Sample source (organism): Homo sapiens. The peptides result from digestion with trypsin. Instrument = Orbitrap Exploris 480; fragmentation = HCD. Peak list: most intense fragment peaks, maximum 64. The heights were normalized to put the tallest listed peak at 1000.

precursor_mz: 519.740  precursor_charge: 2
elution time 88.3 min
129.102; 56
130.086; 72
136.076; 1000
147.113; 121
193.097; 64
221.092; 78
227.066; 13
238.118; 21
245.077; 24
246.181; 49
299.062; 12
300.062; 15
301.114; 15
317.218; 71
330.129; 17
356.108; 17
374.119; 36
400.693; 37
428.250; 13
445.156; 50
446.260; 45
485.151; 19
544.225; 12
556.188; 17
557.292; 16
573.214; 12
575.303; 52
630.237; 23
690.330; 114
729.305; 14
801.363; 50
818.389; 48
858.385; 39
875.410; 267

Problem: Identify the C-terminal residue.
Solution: Lysine, symbol K.

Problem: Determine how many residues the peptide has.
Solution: Peptide length = 9 residues.

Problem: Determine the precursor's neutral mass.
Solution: 1037.465 Da, i.e. (m/z − 1.00728) × 2.

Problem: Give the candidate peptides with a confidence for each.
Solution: YGQDEEAVK, 99%

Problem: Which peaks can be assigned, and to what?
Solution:
y1-H2O 129.102
y1-NH3 130.086
Imm-Y 136.076
y1 147.113
a2 193.097
b2 221.092
DE-H2O internal 227.066
DE internal 245.077
y2 246.181
GQD internal 301.114
y3 317.218
EEA internal 330.129
DEE-H2O internal 356.108
DEE internal 374.119
y7-H2O++ 400.693
y4-H2O 428.250
DEEA internal 445.156
y4 446.260
y5-H2O 557.292
y5 575.303
y6 690.330
y7-NH3 801.363
y7 818.389
y8-NH3 858.385
y8 875.410

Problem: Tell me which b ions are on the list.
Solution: b2.

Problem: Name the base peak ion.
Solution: The peak at m/z 136.076 belongs to Imm-Y, i.e. the immonium ion of tyrosine.

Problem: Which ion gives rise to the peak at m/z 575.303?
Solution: m/z 575.303 is assigned as y5, that is, the last 5 residues (EEAVK), charge 1+.